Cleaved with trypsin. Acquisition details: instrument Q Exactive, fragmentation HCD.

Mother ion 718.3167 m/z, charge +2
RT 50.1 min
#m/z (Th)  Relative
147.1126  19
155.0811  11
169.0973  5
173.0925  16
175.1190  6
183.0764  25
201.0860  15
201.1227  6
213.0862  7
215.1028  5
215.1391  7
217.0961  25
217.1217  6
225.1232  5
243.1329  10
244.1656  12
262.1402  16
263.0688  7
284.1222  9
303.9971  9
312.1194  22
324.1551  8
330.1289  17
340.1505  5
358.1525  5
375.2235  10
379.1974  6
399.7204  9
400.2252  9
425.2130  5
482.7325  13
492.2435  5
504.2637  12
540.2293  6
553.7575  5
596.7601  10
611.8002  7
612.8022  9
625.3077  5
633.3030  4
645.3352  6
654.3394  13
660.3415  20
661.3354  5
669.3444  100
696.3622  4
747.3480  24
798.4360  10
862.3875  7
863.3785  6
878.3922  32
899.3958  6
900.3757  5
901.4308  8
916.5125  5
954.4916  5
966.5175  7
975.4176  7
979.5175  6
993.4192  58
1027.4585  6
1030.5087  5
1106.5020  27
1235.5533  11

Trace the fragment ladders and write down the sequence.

At charge 2+, a precursor m/z of 718.3167 gives a neutral mass of 1434.619 Da.

With water plus a proton (19.018) as the starting point, the y ladder from the C-terminus reads:
y1 147.1126: +128.0948 = K
y2 262.1402: +115.0276 = D
y3 375.2235: +113.0833 = L/I
y4 504.2637: +129.0402 = E
y5 633.3030: +129.0393 = E
y6 747.3480: +114.0450 = N
y7 878.3922: +131.0442 = M
y8 993.4192: +115.0270 = D
y9 1106.5020: +113.0828 = L/I
y10 1235.5533: +129.0513 = E
From the last y ion to the intact peptide (MH+): 200.07 = a gap that fits A + E (order open)

b ions, from the N-terminus, starting at a proton (1.007):
b2 201.0860: +200.0787 = a gap that fits A + E (order open)
b3 330.1289: +129.0429 = E

Reading, N- to C-terminus: [200.0787 Da]ELDMNEELDK (unresolved stretches are given as masses). Each L may be isoleucine.

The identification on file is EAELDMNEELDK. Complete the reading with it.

EA accounts for the 200.0787 gap (calc. 200.080).
Peptide mass: 1434.618 Da (calculated).

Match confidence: 99%
Labelled peaks: {"147.1126": "y1", "173.0925": "a2", "183.0764": "b2-H2O", "201.0860": "b2", "215.1391": "int EL-CO", "225.1232": "int EL-H2O", "243.1329": "int EL", "262.1402": "y2", "312.1194": "b3-H2O", "330.1289": "b3", "375.2235": "y3", "504.2637": "y4", "540.2293": "b5-H2O", "553.7575": "y9++", "633.3030": "y5", "747.3480": "y6", "878.3922": "y7", "975.4176": "y8-H2O", "993.4192": "y8", "1106.5020": "y9", "1235.5533": "y10"}